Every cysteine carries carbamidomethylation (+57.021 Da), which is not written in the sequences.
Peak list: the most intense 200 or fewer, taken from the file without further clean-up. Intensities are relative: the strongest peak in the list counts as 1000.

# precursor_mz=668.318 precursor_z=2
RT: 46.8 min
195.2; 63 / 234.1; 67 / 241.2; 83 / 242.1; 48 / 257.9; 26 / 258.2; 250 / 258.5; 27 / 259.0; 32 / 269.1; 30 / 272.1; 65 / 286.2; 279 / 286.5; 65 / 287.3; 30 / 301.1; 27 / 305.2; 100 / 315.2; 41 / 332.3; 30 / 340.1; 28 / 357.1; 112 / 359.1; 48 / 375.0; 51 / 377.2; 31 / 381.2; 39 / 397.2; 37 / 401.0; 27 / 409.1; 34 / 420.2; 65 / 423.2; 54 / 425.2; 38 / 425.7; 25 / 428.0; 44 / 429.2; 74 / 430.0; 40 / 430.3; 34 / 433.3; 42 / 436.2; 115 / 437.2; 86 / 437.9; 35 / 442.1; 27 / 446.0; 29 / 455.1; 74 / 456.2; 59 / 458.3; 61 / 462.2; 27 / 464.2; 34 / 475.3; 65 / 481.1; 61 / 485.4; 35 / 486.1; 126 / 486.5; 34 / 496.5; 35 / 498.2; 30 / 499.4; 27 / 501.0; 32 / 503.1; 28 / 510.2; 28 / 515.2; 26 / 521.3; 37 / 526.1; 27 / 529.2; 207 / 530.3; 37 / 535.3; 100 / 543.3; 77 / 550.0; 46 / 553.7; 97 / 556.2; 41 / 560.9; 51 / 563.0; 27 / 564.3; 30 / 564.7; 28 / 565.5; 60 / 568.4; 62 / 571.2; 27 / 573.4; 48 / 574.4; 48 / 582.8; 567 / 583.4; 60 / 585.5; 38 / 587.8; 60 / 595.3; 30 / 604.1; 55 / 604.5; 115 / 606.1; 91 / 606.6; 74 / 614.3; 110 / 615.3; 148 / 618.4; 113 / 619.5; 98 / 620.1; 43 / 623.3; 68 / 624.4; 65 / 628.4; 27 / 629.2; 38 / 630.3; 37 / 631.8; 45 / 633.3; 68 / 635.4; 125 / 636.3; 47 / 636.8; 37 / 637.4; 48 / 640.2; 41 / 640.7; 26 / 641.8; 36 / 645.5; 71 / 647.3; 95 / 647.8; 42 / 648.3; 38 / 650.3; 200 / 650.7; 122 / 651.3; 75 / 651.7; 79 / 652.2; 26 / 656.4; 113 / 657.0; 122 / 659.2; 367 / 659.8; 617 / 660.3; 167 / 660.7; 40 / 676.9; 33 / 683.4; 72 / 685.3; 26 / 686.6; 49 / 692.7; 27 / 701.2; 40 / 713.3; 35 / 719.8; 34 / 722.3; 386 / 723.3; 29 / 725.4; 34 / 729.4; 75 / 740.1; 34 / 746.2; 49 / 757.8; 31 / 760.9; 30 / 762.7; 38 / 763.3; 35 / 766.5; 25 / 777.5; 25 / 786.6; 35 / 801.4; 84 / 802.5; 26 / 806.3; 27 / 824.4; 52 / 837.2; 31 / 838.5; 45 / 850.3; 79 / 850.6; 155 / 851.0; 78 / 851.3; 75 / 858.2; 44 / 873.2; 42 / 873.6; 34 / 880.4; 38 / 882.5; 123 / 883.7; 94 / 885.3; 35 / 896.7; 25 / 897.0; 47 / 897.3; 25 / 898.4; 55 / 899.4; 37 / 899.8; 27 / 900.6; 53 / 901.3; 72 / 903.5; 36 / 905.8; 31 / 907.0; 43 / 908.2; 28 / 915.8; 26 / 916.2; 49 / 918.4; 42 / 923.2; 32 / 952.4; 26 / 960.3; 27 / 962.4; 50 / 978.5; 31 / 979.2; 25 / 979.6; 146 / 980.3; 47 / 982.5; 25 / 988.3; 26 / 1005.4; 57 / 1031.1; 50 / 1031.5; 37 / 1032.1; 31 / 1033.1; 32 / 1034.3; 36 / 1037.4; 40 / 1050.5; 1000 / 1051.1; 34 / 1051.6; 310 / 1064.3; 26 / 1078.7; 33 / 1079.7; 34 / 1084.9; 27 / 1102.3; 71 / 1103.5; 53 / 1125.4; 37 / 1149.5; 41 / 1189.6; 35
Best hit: WVAEQSAQMASK, confident, 99%
Elemental formula: C57H90N16O19S; Bond coverage: 10 of 11; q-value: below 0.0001; Protein's organism: Prymnesium parvum; Order not shown by the fragments: W1-V2
Assigned peaks:
m/z 234.1: y2
m/z 305.2: y3
m/z 436.2: y4
m/z 564.3: y5
m/z 635.4: y6
m/z 722.3: y7
m/z 979.6: y9
m/z 1050.5: y10
m/z 286.2: b2
m/z 357.1: b3
m/z 486.1: b4
m/z 614.3: b5
m/z 1031.5: b9
m/z 1189.6: b11
m/z 882.5: b8-H2O
m/z 258.2: a2
m/z 659.8: p-H2O^2
m/z 636.3: y6+i
m/z 723.3: y7+i

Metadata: Material from Prymnesium parvum was analysed. Experimental condition: strain: 12B1; material: lyophilized cell pellet; extract: tryptic peptides (urea/SDS lysate). Cleavage enzyme: trypsin. MS2 spectra: CID, acquired on Orbitrap Fusion. Fragment masses are of low resolution, good to about 0.5 m/z.